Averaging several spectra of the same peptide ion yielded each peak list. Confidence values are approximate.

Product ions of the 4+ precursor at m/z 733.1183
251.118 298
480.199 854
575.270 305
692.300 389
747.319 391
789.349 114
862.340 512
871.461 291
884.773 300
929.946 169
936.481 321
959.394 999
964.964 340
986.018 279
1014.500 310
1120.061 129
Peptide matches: {"MFGLENPLVAALHHLLDVPDGDAGAGGDK": "probable, 90%"}
Modifications: none
Elemental formula: C129H201N35O41S
Theoretical neutral mass: 2928.4440 Da
Explained intensity: 85%
Annotation: 251.118 -> a2; 480.199 -> y11^2+; 575.270 -> y7; 692.300 -> b6; 747.319 -> y9; 789.349 -> b7; 862.340 -> y10; 936.481 -> b17^2+; 959.394 -> y11; 964.964 -> y20^2+; 986.018 -> b18^2+; 1014.500 -> y21^2+

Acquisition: Taxonomy: Zea mays. Fragmentation technique: CID.